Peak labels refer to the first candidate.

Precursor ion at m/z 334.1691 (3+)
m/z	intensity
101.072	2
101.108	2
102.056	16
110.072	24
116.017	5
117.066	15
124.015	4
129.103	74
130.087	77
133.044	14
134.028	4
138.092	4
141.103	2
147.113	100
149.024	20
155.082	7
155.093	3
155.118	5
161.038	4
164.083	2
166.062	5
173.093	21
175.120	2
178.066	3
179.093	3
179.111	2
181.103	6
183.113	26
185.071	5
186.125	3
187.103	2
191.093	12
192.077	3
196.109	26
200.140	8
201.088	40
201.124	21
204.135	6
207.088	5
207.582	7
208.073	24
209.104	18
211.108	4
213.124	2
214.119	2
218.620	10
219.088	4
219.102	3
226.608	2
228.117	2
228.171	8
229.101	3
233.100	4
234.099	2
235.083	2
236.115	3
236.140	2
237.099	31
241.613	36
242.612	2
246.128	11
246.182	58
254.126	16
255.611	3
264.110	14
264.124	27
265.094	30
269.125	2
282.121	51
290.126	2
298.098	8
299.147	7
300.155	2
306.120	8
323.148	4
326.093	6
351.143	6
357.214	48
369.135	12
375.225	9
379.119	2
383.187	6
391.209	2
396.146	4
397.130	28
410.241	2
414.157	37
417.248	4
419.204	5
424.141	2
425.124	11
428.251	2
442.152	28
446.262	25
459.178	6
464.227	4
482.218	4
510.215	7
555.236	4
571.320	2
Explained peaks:
* 101.11 = immonium K
* 102.06 = immonium E
* 110.07 = immonium H
* 117.07 = a1
* 129.10 = y1-H2O
* 130.09 = y1-NH3
* 133.04 = immonium C(cam)
* 147.11 = y1
* 173.09 = int(AE-CO)
* 179.11 = y3-H2O 2+
* 201.09 = int(AE)
* 228.17 = y2-H2O
* 246.18 = y2
* 254.13 = a2
* 264.11 = b2-H2O
* 282.12 = b2
* 298.10 = int(HC[Carbamidomethyl])
* 300.16 = int(AEV)
* 357.21 = y3-H2O
* 375.23 = y3
* 414.16 = a3
* 424.14 = b3-H2O
* 428.25 = y4-H2O
* 442.15 = b3
* 446.26 = y4
* 482.22 = int(HC[Carbamidomethyl]IA)
* 555.24 = b4
ID: [Carbamidomethyl]-SHC[Carbamidomethyl]IAEVK (confidence 0.55) or SH[Carbamidomethyl]C[Carbamidomethyl]IAEVK (confidence 0.20)
The doubt is over which residue is modified.
Measured neutral mass: 999.485 Da

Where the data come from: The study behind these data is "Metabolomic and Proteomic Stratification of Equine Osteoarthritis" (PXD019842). The biological source of the sample is Equus caballus. The sample: material: synovial fluid; extract: native (no depletion). The proteins were cleaved with trypsin. Recorded on Q Exactive.